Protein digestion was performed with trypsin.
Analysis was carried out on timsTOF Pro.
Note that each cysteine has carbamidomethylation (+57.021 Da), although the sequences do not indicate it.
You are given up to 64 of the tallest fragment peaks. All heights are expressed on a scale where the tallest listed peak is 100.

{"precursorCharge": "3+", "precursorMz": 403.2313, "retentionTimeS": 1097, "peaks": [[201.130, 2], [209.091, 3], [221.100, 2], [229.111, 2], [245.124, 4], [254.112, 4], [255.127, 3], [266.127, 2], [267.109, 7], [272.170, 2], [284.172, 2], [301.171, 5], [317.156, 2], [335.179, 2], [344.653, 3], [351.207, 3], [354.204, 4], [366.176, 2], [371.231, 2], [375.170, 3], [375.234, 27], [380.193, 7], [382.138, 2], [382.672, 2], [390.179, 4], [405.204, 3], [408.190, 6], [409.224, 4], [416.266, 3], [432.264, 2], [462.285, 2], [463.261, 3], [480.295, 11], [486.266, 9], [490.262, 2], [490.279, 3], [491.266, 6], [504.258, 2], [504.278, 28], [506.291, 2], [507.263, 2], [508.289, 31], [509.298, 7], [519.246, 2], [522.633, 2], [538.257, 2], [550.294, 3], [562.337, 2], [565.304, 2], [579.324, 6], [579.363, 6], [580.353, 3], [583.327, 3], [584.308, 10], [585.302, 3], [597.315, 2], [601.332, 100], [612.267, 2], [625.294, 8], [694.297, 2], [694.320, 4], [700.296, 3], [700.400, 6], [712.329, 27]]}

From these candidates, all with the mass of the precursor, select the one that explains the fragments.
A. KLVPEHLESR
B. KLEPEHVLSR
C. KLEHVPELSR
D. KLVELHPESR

C = KLEHVPELSR.

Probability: 99%
Interpreted peaks:
m/z 375.23: y3 +LSR
m/z 504.28: y4 +E
m/z 601.33: y5 +P
m/z 301.17: y5²⁺
m/z 700.40: y6 +V
m/z 371.23: b3 +KLE
m/z 508.29: b4 +H
m/z 245.12: y2-NH3
m/z 486.27: y4-H2O
m/z 583.33: y5-H2O
m/z 584.31: y5-NH3
m/z 354.20: b3-NH3
m/z 490.28: b4-H2O
m/z 491.27: b4-NH3
m/z 480.30: a4
m/z 267.11: internal-EH
m/z 366.18: internal-EHV
m/z 380.19: internal-LEH